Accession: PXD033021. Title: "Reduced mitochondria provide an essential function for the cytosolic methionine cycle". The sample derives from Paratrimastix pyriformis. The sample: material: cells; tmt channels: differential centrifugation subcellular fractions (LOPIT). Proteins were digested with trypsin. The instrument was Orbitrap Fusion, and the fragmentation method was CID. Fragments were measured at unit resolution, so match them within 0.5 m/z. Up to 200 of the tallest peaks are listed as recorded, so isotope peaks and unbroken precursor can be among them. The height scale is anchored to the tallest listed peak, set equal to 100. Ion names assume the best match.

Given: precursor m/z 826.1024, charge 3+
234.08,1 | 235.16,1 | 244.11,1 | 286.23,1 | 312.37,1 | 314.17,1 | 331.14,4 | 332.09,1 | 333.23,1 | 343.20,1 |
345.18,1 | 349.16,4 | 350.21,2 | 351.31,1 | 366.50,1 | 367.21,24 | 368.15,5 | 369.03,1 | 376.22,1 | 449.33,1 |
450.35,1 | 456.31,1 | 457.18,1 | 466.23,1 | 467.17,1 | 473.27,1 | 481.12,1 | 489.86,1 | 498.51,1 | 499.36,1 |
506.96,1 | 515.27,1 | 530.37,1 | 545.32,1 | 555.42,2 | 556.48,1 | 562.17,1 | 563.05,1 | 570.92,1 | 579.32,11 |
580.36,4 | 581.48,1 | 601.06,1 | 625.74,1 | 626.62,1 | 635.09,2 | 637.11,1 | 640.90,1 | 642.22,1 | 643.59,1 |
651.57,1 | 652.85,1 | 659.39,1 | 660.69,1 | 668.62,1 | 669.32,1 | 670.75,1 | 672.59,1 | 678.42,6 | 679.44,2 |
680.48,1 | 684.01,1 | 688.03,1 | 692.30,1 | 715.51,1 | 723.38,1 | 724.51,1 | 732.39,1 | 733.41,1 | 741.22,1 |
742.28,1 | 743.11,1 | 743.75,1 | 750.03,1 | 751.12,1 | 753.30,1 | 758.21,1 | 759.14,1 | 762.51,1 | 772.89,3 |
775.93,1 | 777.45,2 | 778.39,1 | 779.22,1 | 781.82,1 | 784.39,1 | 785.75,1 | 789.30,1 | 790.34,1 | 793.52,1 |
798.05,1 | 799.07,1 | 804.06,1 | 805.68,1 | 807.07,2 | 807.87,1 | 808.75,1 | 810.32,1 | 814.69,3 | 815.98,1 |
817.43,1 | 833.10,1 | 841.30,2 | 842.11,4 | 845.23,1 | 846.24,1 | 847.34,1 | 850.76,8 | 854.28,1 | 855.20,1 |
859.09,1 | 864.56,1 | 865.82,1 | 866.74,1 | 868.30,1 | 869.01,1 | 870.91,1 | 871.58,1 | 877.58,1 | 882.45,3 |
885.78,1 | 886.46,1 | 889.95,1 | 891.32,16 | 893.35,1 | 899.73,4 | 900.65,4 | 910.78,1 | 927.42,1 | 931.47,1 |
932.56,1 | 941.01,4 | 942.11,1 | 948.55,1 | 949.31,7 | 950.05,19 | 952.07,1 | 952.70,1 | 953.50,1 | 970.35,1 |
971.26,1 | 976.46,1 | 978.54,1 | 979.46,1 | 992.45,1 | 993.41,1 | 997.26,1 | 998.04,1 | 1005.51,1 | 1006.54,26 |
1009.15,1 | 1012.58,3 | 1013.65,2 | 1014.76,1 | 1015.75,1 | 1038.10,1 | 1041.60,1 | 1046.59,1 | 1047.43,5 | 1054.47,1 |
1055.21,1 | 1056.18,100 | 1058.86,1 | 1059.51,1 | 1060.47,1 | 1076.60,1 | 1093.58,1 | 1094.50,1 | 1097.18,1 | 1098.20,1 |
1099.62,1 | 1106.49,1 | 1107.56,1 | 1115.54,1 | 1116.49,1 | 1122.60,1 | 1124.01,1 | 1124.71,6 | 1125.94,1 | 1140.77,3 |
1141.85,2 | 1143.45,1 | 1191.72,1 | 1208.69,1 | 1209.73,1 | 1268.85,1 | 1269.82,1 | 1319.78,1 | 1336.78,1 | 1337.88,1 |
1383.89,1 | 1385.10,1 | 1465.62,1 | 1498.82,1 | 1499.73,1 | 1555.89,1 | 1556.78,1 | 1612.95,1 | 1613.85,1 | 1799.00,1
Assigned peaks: y(3)-18 at 349.16, y(3) at 367.21, y(3) iso1 at 368.15, y(5) at 579.32, y(5) iso1 at 580.36, y(6) at 678.42, y(6) iso1 at 679.44, y(7) at 777.45, y(7) iso1 at 778.39, b(12)^2 at 807.07, b(13)^2 at 850.76, b(6)-17 at 882.45, b(14)-18^2 at 891.32, b(7) at 1012.58, b(7) iso1 at 1013.65, b(8) at 1140.77, b(8) iso1 at 1141.85
Call: [TMT6plex]-LLVDDNLQQDDNSVVLVHPN
P(correct): 99%
Could also be: none close
Modified residues: a TMT 6/10/11-plex tag on the N-terminus | Chemical formula: C104[13C]4H175N28[15N]O37 | Monoisotopic mass: 2475.2808 Da | Error: +1.8 ppm | Matched intensity: 27% | Cleavages seen: 7 of 19 | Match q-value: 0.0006 | Protein: Cell division control protein 48 E (PAPYR_6990, A0ABQ8UE22) | Position in protein: 94-113 | Precursor neutral mass: 2475.285 Da